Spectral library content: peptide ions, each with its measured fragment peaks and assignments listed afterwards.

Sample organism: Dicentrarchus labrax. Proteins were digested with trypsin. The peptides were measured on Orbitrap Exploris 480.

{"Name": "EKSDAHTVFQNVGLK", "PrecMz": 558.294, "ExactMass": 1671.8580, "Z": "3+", "mzs": [120.081, 129.066, 129.102, 130.086, 133.043, 136.075, 143.081, 143.118, 147.112, 159.076, 166.061, 169.098, 171.077, 173.128, 175.119, 187.144, 188.103, 201.122, 209.104, 215.139, 216.098, 222.124, 240.135, 251.150, 260.195, 311.651, 317.220, 325.647, 353.169, 354.163, 367.165, 376.172, 395.210, 411.707, 428.287, 500.279, 500.739, 501.237, 509.264, 523.262, 529.329, 530.347, 544.783, 546.287, 549.777, 550.271, 552.288, 562.813, 563.304, 598.326, 620.294, 641.356, 648.307, 649.310, 650.299, 658.393, 699.365, 708.366, 805.455, 863.403, 880.477, 904.532, 908.457, 1005.575], "intensities": [28, 5, 100, 22, 5, 17, 4, 5, 26, 4, 8, 5, 4, 9, 14, 10, 6, 7, 7, 6, 6, 6, 18, 11, 8, 8, 11, 8, 6, 5, 7, 10, 7, 5, 11, 11, 7, 8, 48, 26, 5, 8, 9, 12, 5, 7, 7, 5, 4, 5, 5, 6, 11, 11, 11, 7, 10, 15, 31, 7, 7, 13, 23, 15], "label": ["immonium F", "", "y1-H2O", "y1-NH3", "", "", "", "", "y1", "", "", "", "", "", "", "", "", "", "", "", "", "", "b2-H2O", "", "y2", "", "y3", "b6-H2O++", "", "", "", "b7-H2O++", "", "", "", "", "", "", "", "", "", "", "", "", "", "", "precursor-H2O+++", "y10-H2O++", "y10-NH3++", "y11-H2O++", "b11-H2O++", "y6-NH3", "", "", "b6-H2O", "y6", "y13-H2O++", "y13++", "y7", "", "", "y8", "", "y9"]}
Match confidence: 0.99

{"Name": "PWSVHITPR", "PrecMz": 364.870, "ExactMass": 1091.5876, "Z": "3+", "mzs": [120.081, 125.071, 129.102, 130.065, 135.068, 136.076, 146.060, 158.092, 159.091, 159.112, 173.128, 174.070, 175.119, 188.071, 191.082, 201.123, 203.118, 206.081, 216.064, 233.092, 234.075, 251.102, 255.145, 256.108, 256.144, 261.087, 272.172, 274.119, 279.092, 283.143, 284.140, 289.133, 290.157, 295.624, 303.175, 304.152, 306.159, 308.650, 312.185, 321.124, 329.194, 348.644, 361.718, 371.172, 373.219, 380.159, 401.287, 405.233, 418.190, 436.202, 452.228, 453.227, 470.238, 486.303, 489.762, 498.275, 530.329, 590.239, 607.302, 616.288, 623.361, 626.275, 722.429, 809.465], "intensities": [11, 2, 2, 2, 2, 28, 4, 4, 4, 1, 6, 1, 28, 4, 5, 1, 3, 5, 2, 8, 2, 92, 2, 1, 2, 3, 3, 1, 3, 2, 1, 6, 1, 1, 1, 2, 27, 2, 8, 3, 2, 3, 1, 2, 6, 1, 1, 3, 4, 5, 2, 100, 1, 9, 4, 4, 6, 1, 1, 4, 5, 1, 2, 2], "label": ["", "", "", "", "", "", "", "y1-NH3", "immonium W", "", "", "", "y1", "", "", "", "", "", "", "", "", "", "y2-NH3", "", "a2", "", "y2", "", "", "", "b2", "", "", "", "", "b5++", "", "", "y5++", "", "", "", "y6++", "b3", "y3", "", "", "y7++", "", "", "b4-H2O", "", "b4", "y4", "y8-NH3++", "y8++", "", "", "b5", "", "y5", "", "y6", "y7"]}
Match confidence: 0.99

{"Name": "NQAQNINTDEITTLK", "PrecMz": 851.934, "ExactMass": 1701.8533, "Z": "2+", "mzs": [126.055, 129.066, 129.102, 130.086, 132.077, 138.055, 147.113, 168.065, 184.072, 186.076, 198.087, 200.103, 200.139, 204.086, 209.055, 215.113, 226.082, 243.109, 260.196, 274.092, 279.109, 280.092, 296.135, 297.119, 314.145, 331.172, 361.244, 407.166, 408.150, 425.176, 427.231, 442.206, 460.164, 462.292, 511.222, 522.195, 539.218, 556.245, 573.250, 575.374, 635.283, 652.305, 669.330, 704.421, 739.331, 757.341, 819.447, 920.493, 949.455, 1016.525, 1017.517, 1034.536, 1044.524, 1050.998, 1135.507, 1147.620, 1244.643, 1261.664, 1371.714, 1372.695, 1389.723, 1400.697, 1443.742, 1460.761], "intensities": [7, 5, 8, 5, 49, 21, 12, 7, 5, 5, 5, 11, 4, 10, 10, 4, 41, 100, 7, 11, 6, 6, 5, 17, 49, 7, 12, 5, 5, 7, 4, 9, 5, 23, 4, 7, 9, 8, 5, 10, 4, 7, 10, 10, 4, 4, 11, 16, 10, 6, 10, 62, 4, 5, 4, 23, 7, 40, 4, 16, 20, 4, 5, 31], "label": ["", "", "y1-H2O", "y1-NH3", "", "", "y1", "", "", "", "", "internal-QA", "", "", "", "a2", "b2-NH3", "b2", "y2", "", "", "", "b3-H2O", "b3-NH3", "b3", "", "y3", "", "", "b4-NH3", "internal-AQNI", "b4", "internal-NTDE", "y4", "", "", "b5-NH3", "b5", "", "y5", "", "b6-NH3", "b6", "y6", "", "", "y7", "y8", "", "y9-H2O", "y9-NH3", "y9", "", "", "", "y10", "y11-NH3", "y11", "y12-H2O", "y12-NH3", "y12", "", "y13-NH3", "y13"]}
Match confidence: 0.99

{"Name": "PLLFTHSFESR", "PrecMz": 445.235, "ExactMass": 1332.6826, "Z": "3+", "mzs": [120.081, 129.102, 130.086, 136.075, 147.113, 149.045, 159.092, 167.055, 173.129, 175.119, 183.149, 189.102, 191.085, 199.180, 211.144, 219.079, 221.128, 223.063, 225.043, 227.175, 233.165, 239.115, 260.196, 261.160, 262.151, 324.985, 333.193, 341.018, 342.996, 343.141, 359.028, 372.675, 381.680, 391.192, 423.199, 429.088, 432.201, 496.733, 503.296, 505.738, 538.262, 553.273, 562.280, 609.818, 618.822, 625.294, 691.350, 762.353, 845.382, 863.401, 1010.466], "intensities": [10, 4, 2, 2, 4, 14, 3, 14, 2, 3, 16, 1, 1, 4, 6, 1, 2, 4, 5, 3, 3, 2, 1, 2, 6, 2, 3, 23, 3, 1, 100, 2, 6, 1, 2, 10, 5, 2, 4, 5, 4, 2, 4, 1, 3, 13, 1, 6, 1, 7, 4], "label": ["immonium F", "", "", "", "", "", "", "", "", "y1", "a2", "", "", "", "b2", "", "", "", "", "", "", "", "", "", "y2", "", "", "", "", "", "", "y6-H2O++", "y6++", "y3", "y7-H2O++", "", "y7++", "y8-H2O++", "", "y8++", "y4", "y9-H2O++", "y9++", "y10-H2O++", "y10++", "y5", "", "y6", "y7-H2O", "y7", "y8"]}
Match confidence: 0.99